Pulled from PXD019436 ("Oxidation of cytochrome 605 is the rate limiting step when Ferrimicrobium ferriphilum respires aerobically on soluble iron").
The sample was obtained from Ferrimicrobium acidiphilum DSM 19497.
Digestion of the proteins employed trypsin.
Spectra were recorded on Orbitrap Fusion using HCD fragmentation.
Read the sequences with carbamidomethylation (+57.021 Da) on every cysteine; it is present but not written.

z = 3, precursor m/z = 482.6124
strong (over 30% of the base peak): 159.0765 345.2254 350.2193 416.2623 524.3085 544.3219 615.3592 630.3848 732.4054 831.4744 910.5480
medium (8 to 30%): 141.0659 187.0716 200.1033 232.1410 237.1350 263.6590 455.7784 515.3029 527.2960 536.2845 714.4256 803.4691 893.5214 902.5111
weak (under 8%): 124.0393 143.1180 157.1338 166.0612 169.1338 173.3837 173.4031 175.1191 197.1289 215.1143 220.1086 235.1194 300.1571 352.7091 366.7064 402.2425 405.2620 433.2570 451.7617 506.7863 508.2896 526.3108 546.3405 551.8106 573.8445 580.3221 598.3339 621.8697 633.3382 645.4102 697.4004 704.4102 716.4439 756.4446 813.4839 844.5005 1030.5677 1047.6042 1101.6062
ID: GEIVHPVVAQAIGR 0.99
Monoisotopic mass: 1444.8150 Da
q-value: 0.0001
Residues the ladder does not order: G1-E2
Matched peaks:
* 159.0765 = a2+
* 169.1338 = internal PV-CO
* 175.1191 = y1+
* 187.0716 = b2+
* 197.1289 = internal PV
* 200.1033 = internal AQ
* 215.1143 = y2-NH3+
* 232.1410 = y2+
* 235.1194 = internal HP
* 237.1350 = internal VH
* 300.1571 = b3+
* 345.2254 = y3+
* 350.2193 = internal IVH
* 366.7064 = b7++
* 416.2623 = y4+
* 433.2570 = internal VHPV
* 451.7617 = b9++
* 455.7784 = y9++
* 506.7863 = b10-H2O++
* 508.2896 = a5+
* 524.3085 = y10++
* 527.2960 = y5-NH3+
* 536.2845 = b5+
* 544.3219 = y5+
* 573.8445 = y11++
* 598.3339 = y6-NH3+
* 615.3592 = y6+
* 621.8697 = y12-NH3++
* 630.3848 = y12++
* 633.3382 = b6+
* 697.4004 = y7-NH3+
* 704.4102 = a7+
* 714.4256 = y7+
* 732.4054 = b7+
* 831.4744 = b8+
* 893.5214 = y9-NH3+
* 902.5111 = b9+
* 910.5480 = y9+
* 1030.5677 = b10+
* 1047.6042 = y10+
* 1101.6062 = b11+